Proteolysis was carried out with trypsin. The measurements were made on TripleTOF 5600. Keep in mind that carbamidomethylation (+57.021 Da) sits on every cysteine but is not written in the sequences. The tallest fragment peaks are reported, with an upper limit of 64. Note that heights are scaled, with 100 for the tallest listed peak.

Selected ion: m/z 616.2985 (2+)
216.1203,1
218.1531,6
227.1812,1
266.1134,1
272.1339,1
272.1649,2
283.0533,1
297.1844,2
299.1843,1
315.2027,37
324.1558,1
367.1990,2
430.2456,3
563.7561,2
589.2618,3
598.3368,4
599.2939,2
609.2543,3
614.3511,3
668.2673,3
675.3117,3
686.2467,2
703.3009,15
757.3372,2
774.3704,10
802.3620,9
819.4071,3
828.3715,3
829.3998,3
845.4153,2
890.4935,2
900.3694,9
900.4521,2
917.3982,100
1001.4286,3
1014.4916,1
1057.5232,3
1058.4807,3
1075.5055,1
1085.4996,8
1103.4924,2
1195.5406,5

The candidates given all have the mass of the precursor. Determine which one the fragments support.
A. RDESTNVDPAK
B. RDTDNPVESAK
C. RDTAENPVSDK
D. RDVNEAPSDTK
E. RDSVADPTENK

A, RDESTNVDPAK. b and y ions matched in the spectrum: 9 for A, 4 for B, 3 for C, 3 for D and 4 for E.

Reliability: secure, 99%
Fragment assignments:
218.15  y2
315.20  y3
1075.51  y10
272.13  b2
589.26  b5
703.30  b6
802.36  b7
917.40  b8
1085.50  b10
1058.48  y10-NH3
900.37  b8-NH3
675.31  a6
774.37  a7